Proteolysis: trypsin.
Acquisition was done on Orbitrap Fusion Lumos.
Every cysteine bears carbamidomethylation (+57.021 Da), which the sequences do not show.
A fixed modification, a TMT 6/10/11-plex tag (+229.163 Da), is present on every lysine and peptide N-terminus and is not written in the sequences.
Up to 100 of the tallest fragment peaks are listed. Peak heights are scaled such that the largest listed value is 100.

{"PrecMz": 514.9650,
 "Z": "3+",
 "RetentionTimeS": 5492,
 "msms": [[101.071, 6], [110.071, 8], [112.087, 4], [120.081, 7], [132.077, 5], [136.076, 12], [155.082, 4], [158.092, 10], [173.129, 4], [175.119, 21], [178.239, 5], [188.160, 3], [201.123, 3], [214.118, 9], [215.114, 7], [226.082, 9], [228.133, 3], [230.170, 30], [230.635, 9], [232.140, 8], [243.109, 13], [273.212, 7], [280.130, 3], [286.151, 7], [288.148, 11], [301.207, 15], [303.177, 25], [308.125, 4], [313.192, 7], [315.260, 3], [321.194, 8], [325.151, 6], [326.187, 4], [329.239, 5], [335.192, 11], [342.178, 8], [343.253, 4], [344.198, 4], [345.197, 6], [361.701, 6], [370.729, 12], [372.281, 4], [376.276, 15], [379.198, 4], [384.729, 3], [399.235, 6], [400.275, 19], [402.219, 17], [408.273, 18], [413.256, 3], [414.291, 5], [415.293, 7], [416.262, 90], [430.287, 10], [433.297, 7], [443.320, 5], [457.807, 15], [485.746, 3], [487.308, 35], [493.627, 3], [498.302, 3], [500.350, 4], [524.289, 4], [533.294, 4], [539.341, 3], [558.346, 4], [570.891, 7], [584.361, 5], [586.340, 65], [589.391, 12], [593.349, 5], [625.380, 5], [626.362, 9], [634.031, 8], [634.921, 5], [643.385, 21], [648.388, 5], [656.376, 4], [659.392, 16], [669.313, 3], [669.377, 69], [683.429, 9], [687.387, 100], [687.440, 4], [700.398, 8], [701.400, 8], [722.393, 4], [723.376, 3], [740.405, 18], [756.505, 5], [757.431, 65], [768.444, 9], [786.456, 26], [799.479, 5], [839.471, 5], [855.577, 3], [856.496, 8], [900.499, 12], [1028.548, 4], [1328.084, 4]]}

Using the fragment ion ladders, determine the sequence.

The precursor's neutral mass is 1541.873 Da, given m/z 514.9650 and charge 3+.

y ladder, starting at 19.018 for water plus a proton, read from the C-terminus:
y1 175.119: +156.101 = R
y2 232.140: +57.021 = G
y3 303.177: +71.037 = A
y4 416.262: +113.085 = L/I
y6 643.385: +227.123 = tentatively A + R, or L/I + N, or Q + V, order unknown
y7 757.431: +114.046 = N
y8 856.496: +99.065 = V
Subtracting the last y ion from MH+: 686.38 = residues not identified by this step

With a proton (1.007) as the starting point, the b ladder from the N-terminus reads:
b1 301.207: +300.200 = A with the terminal +229.16
b2 400.275: +99.068 = V
b? 586.340: +186.065 = tentatively W, or A + D, or E + G, order unknown
b? 687.387: +101.047 = T
b? 786.456: +99.069 = V
b? 900.499: +114.043 = N
b? 1028.548: +128.049 = Q

From b 1028.548, y 416.262 and the neutral mass: 99.08 = V

These steps get as far as AV<186.065>TVNQVLAGR, leaving the gaps open. Each L may be isoleucine.

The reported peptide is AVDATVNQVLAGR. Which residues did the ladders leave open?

186.065 Da is DA, whose residues add up to 186.064.
The whole peptide comes to 1541.873 Da, against 1541.873 measured.

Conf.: firm, 99%
Fragment annotation: 687.39 = b5; 416.26 = y4; 669.38 = b5-H2O; 586.34 = b4; 757.43 = y7; 487.31 = a3; 230.17 = cleaved tag; 786.46 = b6; 303.18 = y3; 643.39 = y6; 175.12 = y1; 400.28 = b2; 740.41 = y7-NH3; 659.39 = a5; 301.21 = b1; 243.11 = int. NQ; 900.50 = b7; 158.09 = y1-NH3; 626.36 = y6-NH3; 768.44 = b6-H2O; 214.12 = int. VN; 232.14 = y2; 342.18 = int. VNQ; 856.50 = y8; 286.15 = y3-NH3; 273.21 = a1; 215.11 = y2-NH3; 399.24 = y4-NH3; 101.07 = imm(Q); 839.47 = y8-NH3; 372.28 = a2; 1028.55 = b8; 173.13 = int. TV-CO; 112.09 = imm(R-NH3); 558.35 = a4; 498.30 = y5-NH3; 201.12 = int. TV; 228.13 = int. QV